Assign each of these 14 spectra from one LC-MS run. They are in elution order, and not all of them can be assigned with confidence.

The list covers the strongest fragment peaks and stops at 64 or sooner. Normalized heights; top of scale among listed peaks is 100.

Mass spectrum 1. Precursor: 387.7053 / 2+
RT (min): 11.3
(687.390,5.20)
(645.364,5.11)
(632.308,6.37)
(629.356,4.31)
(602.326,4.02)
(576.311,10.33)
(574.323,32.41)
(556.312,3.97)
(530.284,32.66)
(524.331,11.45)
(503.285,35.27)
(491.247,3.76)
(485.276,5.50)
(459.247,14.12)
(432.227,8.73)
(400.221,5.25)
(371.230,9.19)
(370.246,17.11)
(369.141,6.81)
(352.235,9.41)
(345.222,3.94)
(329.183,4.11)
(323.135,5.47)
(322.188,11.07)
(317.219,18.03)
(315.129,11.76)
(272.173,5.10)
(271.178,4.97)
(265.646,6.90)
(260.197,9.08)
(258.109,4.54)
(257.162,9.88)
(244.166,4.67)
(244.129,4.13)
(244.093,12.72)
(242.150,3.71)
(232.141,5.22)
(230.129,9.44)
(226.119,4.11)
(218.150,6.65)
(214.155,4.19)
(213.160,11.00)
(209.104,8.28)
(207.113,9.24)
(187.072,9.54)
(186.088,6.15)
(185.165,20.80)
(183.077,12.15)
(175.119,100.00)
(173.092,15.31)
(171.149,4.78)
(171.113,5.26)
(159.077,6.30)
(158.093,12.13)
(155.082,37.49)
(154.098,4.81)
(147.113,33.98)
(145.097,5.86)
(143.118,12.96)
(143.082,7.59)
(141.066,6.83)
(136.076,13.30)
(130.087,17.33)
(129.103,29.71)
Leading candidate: EAADAGIK
How sure: 90%
Modifications: none | Monoisotopic mass: 773.3919 Da | Precursor error: +5.3 ppm | Backbone bonds with an ion: 6 of 7
Peak annotations: y_1 +K = 147.113; y_2 +I = 260.197; y_3 +G = 317.219; y_5 +DA = 503.285; y_6 +A = 574.323; y_7 +A = 645.364; y_1-H2O = 129.103; y_1-NH3 = 130.087; y_4-H2O = 370.246; y_4-NH3 = 371.230; y_5-H2O = 485.276; y_6-H2O = 556.312; b_2-H2O = 183.077; b_4-H2O = 369.141; a_2 = 173.092; a_3 = 244.129; internal AGI = 242.150; internal DAG = 244.093; internal AAD = 258.109; internal ADAG = 315.129

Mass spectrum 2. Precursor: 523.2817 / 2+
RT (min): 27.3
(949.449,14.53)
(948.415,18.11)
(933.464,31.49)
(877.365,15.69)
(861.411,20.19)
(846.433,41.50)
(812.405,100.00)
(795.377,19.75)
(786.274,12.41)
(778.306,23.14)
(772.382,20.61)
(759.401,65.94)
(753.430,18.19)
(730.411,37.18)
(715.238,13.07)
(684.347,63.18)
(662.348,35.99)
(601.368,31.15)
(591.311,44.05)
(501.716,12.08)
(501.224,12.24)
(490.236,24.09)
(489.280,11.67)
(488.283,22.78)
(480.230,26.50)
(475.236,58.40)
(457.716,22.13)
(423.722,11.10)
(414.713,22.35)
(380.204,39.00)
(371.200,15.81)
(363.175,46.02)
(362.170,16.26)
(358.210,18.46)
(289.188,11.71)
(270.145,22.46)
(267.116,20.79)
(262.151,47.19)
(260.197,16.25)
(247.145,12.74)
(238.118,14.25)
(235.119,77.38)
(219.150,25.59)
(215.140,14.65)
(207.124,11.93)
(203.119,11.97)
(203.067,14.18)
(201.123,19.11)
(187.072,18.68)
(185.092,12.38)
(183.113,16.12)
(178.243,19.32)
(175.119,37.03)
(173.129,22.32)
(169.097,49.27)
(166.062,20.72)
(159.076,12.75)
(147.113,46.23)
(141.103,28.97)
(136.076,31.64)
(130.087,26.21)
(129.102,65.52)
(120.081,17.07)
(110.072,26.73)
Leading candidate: SDIEIAQAAK
How sure: 90%
Modifications: none | Monoisotopic mass: 1044.5451 Da | Precursor error: +3.5 ppm | Backbone bonds with an ion: 6 of 9
Peak annotations: y_1 +K = 147.113; y_3 +AA = 289.188; y_5 +AQ = 488.283; y_6 +I = 601.368; y_7 +E = 730.411; b_2 +SD = 203.067; y_1-H2O = 129.102; y_1-NH3 = 130.087; y_2-NH3 = 201.123

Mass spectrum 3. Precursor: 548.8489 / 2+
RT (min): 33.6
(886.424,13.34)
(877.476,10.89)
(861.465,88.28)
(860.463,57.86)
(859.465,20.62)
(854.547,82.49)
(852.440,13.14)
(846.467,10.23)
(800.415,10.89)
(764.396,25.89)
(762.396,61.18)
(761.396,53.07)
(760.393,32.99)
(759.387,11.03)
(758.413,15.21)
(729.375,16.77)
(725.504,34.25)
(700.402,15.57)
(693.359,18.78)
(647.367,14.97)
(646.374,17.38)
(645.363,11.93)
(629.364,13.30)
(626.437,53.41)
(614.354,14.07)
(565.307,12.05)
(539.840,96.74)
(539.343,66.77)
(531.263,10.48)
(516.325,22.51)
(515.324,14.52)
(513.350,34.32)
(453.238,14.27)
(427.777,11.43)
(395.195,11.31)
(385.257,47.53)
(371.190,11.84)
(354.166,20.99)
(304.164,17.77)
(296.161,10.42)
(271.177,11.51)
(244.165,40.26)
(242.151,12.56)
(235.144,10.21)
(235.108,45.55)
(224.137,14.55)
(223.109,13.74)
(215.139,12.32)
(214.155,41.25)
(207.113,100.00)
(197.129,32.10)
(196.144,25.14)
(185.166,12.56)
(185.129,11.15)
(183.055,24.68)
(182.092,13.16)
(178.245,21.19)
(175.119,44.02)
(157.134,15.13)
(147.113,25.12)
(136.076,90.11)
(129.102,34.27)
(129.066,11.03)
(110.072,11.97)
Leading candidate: QIEVLKPIR with an M+1 precursor
How sure: 99%
Modifications: none | Monoisotopic mass: 1094.6812 Da | Backbone bonds with an ion: 6 of 8
Peak annotations: y_1 +R = 175.119; y_3 +PI = 385.257; y_4 +K = 513.350; y_5 +L = 626.437; y_6 +V = 725.504; y_7 +E = 854.547; y_7 2+ = 427.777; b_2 +QI = 242.151; b_3 +E = 371.190; y_2-NH3 = 271.177; b_2-H2O = 224.137; b_3-NH3 = 354.166; b_4-NH3 = 453.238; a_2 = 214.155; prec-H2O 2+ = 539.343; prec-NH3 2+ = 539.840

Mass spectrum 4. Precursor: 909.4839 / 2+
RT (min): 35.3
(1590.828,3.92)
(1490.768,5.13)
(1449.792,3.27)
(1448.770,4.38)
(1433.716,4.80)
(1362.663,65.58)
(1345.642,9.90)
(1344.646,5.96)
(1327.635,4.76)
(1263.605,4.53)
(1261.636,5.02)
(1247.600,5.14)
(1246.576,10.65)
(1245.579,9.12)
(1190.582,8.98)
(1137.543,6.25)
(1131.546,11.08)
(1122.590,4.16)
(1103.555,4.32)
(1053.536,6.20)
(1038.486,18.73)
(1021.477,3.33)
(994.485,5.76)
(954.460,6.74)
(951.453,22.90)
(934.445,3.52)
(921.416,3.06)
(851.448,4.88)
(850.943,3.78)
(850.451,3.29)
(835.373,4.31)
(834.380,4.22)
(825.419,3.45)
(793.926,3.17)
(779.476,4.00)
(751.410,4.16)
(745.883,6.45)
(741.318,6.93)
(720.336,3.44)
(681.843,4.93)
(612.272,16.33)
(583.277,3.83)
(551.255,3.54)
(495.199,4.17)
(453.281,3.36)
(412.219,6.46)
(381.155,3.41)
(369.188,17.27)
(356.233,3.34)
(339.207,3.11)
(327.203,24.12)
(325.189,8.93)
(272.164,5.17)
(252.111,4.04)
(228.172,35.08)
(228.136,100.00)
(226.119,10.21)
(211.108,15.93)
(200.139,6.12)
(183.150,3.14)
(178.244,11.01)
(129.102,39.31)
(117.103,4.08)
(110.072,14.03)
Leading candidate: VQVKPQVSPLEGGEHNV with an M+1 precursor
How sure: 99%
Modifications: none | Monoisotopic mass: 1815.9479 Da | Backbone bonds with an ion: 10 of 16 | Organism: Moorella thermoacetica
Peak annotations: y_3 +HNV = 369.188; y_6 +GGE = 612.272; y_7 +E = 741.318; y_9 +PL = 951.453; y_10 +S = 1038.486; y_11 +V = 1137.543; y_13 +PQ = 1362.663; y_13 2+ = 681.843; y_14 +K = 1490.768; y_14 2+ = 745.883; b_2 +VQ = 228.136; b_3 +V = 327.203; b_7 = 779.476; b_14 = 1448.770; b_16 2+ +HN = 850.451; y_12-H2O = 1247.600; y_13-H2O = 1344.646; y_13-NH3 = 1345.642; y_16-NH3 2+ = 850.943; b_2-NH3 = 211.108; a_2 = 200.139; internal PQ = 226.119; internal VK = 228.172; internal HN = 252.111; internal PQV = 325.189; internal EHN = 381.155; internal PQVS = 412.219; internal QVKP = 453.281; H immonium = 110.072; y_16-NH3 2+ iso1 = 851.448

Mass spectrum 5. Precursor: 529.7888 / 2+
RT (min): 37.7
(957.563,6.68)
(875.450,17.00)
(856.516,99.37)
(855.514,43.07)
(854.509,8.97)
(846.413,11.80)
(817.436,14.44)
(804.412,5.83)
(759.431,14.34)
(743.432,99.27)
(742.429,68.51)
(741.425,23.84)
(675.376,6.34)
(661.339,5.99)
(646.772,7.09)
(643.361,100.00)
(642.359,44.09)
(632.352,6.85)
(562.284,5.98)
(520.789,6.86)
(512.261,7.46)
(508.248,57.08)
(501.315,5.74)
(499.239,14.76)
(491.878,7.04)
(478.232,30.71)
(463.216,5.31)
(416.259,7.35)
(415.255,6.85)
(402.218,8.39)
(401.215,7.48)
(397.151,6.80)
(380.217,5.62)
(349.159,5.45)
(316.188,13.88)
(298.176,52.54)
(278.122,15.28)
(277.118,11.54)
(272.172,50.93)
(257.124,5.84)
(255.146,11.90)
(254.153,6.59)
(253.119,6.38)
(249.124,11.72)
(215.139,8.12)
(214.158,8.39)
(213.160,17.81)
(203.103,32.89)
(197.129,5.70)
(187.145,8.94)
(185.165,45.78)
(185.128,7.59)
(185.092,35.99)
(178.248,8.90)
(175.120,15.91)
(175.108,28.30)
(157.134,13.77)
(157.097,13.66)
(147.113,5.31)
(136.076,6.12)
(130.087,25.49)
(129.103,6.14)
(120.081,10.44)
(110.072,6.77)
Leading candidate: none found

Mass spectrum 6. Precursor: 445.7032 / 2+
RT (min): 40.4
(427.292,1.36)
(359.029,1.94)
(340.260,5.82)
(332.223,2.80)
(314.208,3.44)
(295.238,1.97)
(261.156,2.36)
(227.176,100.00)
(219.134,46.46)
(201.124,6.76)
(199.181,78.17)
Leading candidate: HHMFATF
How sure: 25%
Peak annotations: nothing assigned

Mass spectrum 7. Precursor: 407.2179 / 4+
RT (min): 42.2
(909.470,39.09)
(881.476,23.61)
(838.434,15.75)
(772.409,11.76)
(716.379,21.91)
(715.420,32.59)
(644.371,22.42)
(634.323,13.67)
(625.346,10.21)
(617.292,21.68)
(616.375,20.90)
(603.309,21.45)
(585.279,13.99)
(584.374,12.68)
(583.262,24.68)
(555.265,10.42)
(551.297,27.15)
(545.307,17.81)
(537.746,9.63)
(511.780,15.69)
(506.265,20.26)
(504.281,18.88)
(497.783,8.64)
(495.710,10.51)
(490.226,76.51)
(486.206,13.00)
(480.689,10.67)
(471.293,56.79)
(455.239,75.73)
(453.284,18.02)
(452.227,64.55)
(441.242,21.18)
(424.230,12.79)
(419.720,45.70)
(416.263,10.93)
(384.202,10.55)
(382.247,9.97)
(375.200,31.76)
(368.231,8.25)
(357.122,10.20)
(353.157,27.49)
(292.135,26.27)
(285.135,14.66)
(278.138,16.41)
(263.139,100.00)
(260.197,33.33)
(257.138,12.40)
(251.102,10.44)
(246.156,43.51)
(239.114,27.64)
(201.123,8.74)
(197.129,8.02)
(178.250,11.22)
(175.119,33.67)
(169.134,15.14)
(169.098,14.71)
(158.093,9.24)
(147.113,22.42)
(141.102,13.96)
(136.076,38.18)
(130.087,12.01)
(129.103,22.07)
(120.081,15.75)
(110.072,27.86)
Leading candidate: HFTRPGAAALLDEAR with an M+1 precursor
How sure: 90%
Modifications: none | Monoisotopic mass: 1623.8481 Da | Backbone bonds with an ion: 9 of 14
Peak annotations: y_1 +R = 175.119; y_2 +A = 246.156; y_3 +E = 375.200; y_4 +D = 490.226; y_5 +L = 603.309; b_2 +HF = 285.135; b_7 2+ = 384.202; b_8 +A = 838.434; b_8 2+ = 419.720; b_9 +A = 909.470; b_9 2+ = 455.239; b_10 2+ +L = 511.780; y_1-NH3 = 158.093; a_2 = 257.138; a_9 = 881.476; H immonium = 110.072; F immonium = 120.081

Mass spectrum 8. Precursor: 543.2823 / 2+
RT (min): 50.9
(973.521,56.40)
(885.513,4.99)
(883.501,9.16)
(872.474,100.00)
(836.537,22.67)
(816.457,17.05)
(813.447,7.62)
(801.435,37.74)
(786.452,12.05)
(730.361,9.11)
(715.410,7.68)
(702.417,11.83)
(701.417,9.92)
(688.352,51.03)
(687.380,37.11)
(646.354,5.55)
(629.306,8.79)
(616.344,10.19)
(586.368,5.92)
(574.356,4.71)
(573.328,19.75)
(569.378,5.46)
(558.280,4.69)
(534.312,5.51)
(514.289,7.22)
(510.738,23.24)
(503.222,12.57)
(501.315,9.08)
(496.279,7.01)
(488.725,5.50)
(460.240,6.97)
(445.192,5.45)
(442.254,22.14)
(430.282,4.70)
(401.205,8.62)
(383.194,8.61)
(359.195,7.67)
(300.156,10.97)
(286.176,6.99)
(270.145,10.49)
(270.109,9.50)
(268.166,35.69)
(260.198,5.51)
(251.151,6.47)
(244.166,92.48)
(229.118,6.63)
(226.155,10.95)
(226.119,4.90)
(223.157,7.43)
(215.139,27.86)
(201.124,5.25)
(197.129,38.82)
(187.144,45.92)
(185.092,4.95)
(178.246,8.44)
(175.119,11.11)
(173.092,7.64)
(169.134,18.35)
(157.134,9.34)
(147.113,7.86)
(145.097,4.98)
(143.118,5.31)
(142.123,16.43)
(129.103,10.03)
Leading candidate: SDPVADLVNR
How sure: 90%
Modifications: none | Monoisotopic mass: 1084.5513 Da | Precursor error: -1.1 ppm | Backbone bonds with an ion: 6 of 9
Peak annotations: y_1 +R = 175.119; y_4 +LVN = 501.315; y_5 +D = 616.344; y_6 +A = 687.380; y_7 +V = 786.452; y_8 +P = 883.501; y_8 2+ = 442.254

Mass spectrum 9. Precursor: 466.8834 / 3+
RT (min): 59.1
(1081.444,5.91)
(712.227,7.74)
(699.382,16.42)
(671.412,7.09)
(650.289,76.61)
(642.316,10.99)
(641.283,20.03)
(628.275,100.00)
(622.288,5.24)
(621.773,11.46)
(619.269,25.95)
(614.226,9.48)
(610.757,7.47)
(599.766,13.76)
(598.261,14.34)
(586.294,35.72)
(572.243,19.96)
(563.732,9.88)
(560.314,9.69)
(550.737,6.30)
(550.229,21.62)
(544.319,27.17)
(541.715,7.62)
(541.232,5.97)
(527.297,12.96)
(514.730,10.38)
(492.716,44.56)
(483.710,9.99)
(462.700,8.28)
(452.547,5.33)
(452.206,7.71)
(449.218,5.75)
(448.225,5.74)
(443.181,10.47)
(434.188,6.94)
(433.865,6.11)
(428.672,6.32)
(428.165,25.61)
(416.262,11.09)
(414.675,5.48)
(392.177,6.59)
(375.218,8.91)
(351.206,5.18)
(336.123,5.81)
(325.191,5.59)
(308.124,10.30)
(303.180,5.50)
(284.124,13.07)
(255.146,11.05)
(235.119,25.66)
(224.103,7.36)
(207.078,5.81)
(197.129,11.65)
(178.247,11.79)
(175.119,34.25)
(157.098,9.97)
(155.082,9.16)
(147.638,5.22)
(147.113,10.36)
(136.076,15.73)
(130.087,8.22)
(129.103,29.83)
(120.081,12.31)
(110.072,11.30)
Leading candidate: VGVDVTMDQLQR plus a calcium ion in place of two protons (+37.947 Da), site not determined
How sure: 90%
Peak annotations: y_1 +R = 175.119; y_2 +Q = 303.180; y_3 +L = 416.262; y_4 +Q = 544.319; y_6 2+ +MD(ca) = 414.675; y_8 2+ +VT = 514.730; y_9 2+ +D = 572.243; y_10 2+ +V = 621.773; y_11 2+ +G = 650.289; y_11 3+ = 433.865; b_2 +VG = 157.098; y_4-NH3 = 527.297; y_9-NH3 2+ = 563.732; y_11-H2O 2+ = 641.283; a_2 = 129.103

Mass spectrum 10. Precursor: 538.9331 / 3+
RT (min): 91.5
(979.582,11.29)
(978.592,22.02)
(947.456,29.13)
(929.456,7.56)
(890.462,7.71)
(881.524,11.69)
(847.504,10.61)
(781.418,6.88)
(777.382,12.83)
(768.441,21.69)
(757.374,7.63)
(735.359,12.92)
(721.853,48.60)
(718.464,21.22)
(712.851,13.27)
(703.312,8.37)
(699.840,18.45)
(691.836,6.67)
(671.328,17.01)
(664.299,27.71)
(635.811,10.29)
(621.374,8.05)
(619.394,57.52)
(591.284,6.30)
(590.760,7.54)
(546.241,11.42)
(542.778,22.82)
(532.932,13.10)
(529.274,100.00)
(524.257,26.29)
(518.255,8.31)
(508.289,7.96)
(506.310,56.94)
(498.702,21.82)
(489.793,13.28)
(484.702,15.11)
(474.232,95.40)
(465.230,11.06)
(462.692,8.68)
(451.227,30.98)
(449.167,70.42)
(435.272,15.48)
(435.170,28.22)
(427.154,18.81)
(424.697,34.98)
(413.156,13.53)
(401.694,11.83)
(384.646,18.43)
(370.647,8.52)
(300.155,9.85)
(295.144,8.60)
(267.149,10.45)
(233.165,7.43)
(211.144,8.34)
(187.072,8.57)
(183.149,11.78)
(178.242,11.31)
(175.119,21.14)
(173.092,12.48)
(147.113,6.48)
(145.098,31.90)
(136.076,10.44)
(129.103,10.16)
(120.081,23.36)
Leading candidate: TATAADAQEVIAFIR and a calcium ion in place of two protons (+37.947 Da), position not fixed by the fragments
How sure: 90%
Peak annotations: y_1 +R = 175.119; y_3 +FI = 435.272; y_4 +A = 506.310; y_5 +I = 619.394; y_6 +V = 718.464; y_7 +E = 847.504; y_11 2+ = 635.811; y_12 2+ +A = 671.328; y_13 2+ +T = 721.853; y_14 2+ +A = 757.374; b_2 +TA = 173.092; y_10-H2O 2+ = 591.284; y_13-H2O 2+ = 712.851; a_2 = 145.098; prec-H2O 3+ = 532.932; F immonium = 120.081

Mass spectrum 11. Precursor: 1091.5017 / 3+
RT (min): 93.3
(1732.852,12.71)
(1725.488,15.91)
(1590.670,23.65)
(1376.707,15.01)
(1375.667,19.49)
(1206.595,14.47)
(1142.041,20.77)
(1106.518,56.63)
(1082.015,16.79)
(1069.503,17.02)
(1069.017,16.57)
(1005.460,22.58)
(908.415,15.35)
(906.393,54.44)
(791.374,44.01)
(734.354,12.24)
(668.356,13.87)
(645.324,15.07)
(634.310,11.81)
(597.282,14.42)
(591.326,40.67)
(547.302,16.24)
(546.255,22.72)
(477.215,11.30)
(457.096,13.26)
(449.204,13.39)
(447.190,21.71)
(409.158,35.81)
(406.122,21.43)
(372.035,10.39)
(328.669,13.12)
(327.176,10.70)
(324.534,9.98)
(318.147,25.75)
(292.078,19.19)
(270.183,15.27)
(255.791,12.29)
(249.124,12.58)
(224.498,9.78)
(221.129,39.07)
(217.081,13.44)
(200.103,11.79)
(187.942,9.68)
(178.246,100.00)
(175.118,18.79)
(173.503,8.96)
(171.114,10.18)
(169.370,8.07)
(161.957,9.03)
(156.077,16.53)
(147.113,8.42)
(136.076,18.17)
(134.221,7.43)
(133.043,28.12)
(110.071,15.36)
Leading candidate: TFC(cam)MNPYGEVVLENNEGLVTVN(deam)GHSYAEK
How sure: 90%
Modifications: carbamidomethylation on C3 and deamidation on N22 | Monoisotopic mass: 3271.4802 Da | Precursor error: +0.9 ppm | Backbone bonds with an ion: 10 of 28
Peak annotations: y_1 +K = 147.113; y_5 = 597.282; y_6 +H = 734.354; y_7 +G = 791.374; y_8 +N(deam) = 906.393; y_9 +V = 1005.460; y_10 +T = 1106.518; y_13 +GLV = 1375.667; b_2 +TF = 249.124; b_3 +C(cam) = 409.158; a_2 = 221.129; internal GLV = 270.183; internal PYG = 318.147; internal C(cam)MN = 406.122; internal PYGE = 447.190; internal YGEV = 449.204; internal PYGEV = 546.255; internal PYGEVV = 645.324; H immonium = 110.071; C(cam) immonium = 133.043; Y immonium = 136.076

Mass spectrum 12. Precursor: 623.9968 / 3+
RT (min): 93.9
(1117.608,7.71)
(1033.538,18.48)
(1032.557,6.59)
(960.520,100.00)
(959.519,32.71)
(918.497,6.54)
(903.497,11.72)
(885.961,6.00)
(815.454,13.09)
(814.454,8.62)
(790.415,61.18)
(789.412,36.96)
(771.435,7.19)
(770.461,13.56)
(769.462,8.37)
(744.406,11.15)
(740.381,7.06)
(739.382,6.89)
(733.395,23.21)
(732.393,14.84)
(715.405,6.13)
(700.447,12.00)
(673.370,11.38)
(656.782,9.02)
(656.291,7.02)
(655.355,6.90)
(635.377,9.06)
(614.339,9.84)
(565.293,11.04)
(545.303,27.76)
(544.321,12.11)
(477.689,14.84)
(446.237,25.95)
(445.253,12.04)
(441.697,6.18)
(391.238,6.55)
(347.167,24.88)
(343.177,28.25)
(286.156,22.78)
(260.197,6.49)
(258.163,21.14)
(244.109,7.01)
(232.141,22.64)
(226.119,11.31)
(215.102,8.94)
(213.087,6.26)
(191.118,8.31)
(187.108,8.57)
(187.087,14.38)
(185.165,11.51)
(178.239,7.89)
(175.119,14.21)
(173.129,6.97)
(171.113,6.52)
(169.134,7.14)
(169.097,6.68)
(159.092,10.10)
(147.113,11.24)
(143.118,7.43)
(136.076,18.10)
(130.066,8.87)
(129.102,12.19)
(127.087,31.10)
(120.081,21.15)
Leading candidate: VDSFLN(deam)HQIDPVLMLK
How sure: 50%
Lower-ranked matches: VDSFLNHQ(deam)IDPVLMLK - 20%
The peaks do not settle the modification site.
Peak annotations under the best match: y_1 +K = 147.113; y_2 +L = 260.197; y_3 +M = 391.238; y_6 +PVL = 700.447; y_15 2+ = 885.961; b_2 +VD = 215.102; b_13 2+ = 740.381; y_1-H2O = 129.102; a_2 = 187.108; F immonium = 120.081

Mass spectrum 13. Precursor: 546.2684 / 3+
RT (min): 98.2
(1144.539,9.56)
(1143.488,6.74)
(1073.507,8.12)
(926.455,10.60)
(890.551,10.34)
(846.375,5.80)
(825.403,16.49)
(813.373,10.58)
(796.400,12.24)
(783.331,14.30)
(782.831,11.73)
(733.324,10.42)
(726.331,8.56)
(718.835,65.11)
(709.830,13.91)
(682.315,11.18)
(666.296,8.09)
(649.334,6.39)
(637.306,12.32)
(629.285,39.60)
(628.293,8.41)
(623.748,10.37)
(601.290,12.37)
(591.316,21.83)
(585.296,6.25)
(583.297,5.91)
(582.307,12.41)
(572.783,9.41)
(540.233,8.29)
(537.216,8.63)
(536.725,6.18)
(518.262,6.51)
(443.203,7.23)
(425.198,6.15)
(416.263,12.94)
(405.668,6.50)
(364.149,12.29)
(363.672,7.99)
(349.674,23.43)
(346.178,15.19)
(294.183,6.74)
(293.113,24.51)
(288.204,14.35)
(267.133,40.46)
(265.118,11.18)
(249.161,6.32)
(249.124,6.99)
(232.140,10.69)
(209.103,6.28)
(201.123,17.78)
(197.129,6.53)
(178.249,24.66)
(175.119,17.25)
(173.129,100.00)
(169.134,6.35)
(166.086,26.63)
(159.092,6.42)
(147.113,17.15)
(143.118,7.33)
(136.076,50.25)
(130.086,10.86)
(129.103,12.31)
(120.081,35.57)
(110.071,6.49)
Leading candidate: SLYEAFIAEPEAFK, carrying a sodium ion in place of a proton (+21.982 Da) at an undetermined site
How sure: 90%
Peak annotations: y_1 +K = 147.113; y_2 +F = 294.183; y_5 +PEA = 591.316; y_7 +AE(na) = 813.373; y_8 +I = 926.455; y_9 +F = 1073.507; y_10 2+ +A = 572.783; y_11 2+ +E = 637.306; y_12 2+ +Y = 718.835; b_2 +SL = 201.123; y_1-H2O = 129.103; y_1-NH3 = 130.086; y_11-H2O 2+ = 628.293; y_12-H2O 2+ = 709.830; b_3-H2O = 346.178; a_2 = 173.129; internal YE-CO = 265.118; internal YE = 293.113; internal YEA = 364.149; F immonium = 120.081; Y immonium = 136.076

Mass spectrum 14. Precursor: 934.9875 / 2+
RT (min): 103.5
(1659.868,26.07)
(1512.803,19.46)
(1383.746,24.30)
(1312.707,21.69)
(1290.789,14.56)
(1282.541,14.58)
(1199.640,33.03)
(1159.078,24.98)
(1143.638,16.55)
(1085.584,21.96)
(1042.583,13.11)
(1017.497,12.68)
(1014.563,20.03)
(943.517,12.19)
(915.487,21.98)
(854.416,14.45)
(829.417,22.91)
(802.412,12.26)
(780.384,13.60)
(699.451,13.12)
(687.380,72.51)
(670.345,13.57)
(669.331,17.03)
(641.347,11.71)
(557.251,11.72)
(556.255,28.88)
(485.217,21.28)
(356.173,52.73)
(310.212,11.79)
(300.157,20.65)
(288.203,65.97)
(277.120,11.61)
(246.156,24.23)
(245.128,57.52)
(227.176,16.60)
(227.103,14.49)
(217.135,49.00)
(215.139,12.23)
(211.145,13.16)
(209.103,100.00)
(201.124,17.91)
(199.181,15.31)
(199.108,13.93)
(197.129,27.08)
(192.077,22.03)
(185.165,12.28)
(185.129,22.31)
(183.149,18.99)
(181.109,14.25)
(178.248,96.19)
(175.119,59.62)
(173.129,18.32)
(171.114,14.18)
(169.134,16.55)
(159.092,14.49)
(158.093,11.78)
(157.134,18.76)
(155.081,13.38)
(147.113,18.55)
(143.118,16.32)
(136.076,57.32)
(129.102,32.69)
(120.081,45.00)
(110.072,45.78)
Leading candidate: AHFEALNAVLDGINDIR with an M+1 precursor
How sure: 99%
Modifications: none | Monoisotopic mass: 1866.9588 Da | Backbone bonds with an ion: 12 of 16
Peak annotations: y_1 +R = 175.119; y_2 +I = 288.203; y_6 = 687.380; y_7 +D = 802.412; y_8 +L = 915.487; y_9 +V = 1014.563; y_10 +A = 1085.584; y_11 +N = 1199.640; y_12 +L = 1312.707; y_13 +A = 1383.746; y_14 +E = 1512.803; y_15 +F = 1659.868; b_2 +AH = 209.103; b_3 +F = 356.173; b_4 +E = 485.217; b_5 +A = 556.255; b_6 +L = 669.331; b_8 +NA = 854.416; y_1-NH3 = 158.093; y_6-NH3 = 670.345; a_2 = 181.109; internal AV-CO = 143.118; internal AL-CO = 157.134; internal AV = 171.114; internal AL = 185.129; internal FE = 277.120; H immonium = 110.072; F immonium = 120.081

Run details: Source organism: Moorella thermoacetica ATCC 39073. Proteomics of the Moorella thermoacetica-CdS photosynthetic biohybrid system, aiming to clarify electron transport, CO2 fixation and energy production. Conditions of this sample: strain: ATCC 39073. Protease used: trypsin. How were the spectra acquired? On Orbitrap Fusion Lumos, using HCD.